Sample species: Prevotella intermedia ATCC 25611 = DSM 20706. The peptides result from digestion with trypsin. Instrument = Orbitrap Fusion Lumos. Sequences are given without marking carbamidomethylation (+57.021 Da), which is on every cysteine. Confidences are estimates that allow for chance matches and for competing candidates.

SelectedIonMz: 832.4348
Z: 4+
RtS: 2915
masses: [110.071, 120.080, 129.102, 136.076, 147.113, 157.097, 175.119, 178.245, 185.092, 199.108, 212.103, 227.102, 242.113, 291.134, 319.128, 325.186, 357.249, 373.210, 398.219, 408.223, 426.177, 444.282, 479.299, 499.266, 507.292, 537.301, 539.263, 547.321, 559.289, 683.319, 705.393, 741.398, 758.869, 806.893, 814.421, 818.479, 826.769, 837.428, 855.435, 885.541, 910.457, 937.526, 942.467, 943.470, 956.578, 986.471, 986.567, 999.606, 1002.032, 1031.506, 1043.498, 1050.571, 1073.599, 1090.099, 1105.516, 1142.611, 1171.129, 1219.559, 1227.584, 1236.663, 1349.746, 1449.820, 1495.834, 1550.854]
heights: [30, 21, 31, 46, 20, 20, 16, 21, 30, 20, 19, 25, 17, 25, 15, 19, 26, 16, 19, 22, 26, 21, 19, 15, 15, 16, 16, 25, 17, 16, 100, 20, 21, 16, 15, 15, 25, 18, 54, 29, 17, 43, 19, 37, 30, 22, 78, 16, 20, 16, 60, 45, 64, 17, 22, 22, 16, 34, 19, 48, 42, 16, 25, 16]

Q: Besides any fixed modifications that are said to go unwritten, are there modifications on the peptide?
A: No, none to report.

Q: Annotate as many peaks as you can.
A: y1 at 147.11, y4 at 479.30, y6 at 705.39, y7 at 818.48, y9 at 986.57, y10 at 1073.60, y10++ at 537.30, y11 at 1236.66, y12 at 1349.75, y17++ at 937.53, y19++ at 1050.57, y21++ at 1142.61, y22++ at 1171.13, b3 at 398.22, b4 at 499.27, b6 at 741.40, b7 at 855.44, b8 at 986.47, b9 at 1043.50, b11 at 1227.58, y1-H2O at 129.10, b7-H2O at 837.43, internal PS-CO at 157.10, internal PS at 185.09, internal PE-CO at 199.11, internal PN at 212.10, internal PE at 227.10, internal GPS at 242.11, internal PNL at 325.19, internal PEGFK at 559.29, imm. H at 110.07, imm. F at 120.08, imm. Y at 136.08

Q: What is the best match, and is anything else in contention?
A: FLHTLENMGPSPEPNLTVLYSPALPEGFKK (99%)

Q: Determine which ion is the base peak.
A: That's y6 at m/z 705.393, in other words the last 6 residues (PEGFKK), charge 1+.

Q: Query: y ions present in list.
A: y1, y4, y6, y7, y9, y10, y11, y12, y17, y19, y21 and y22.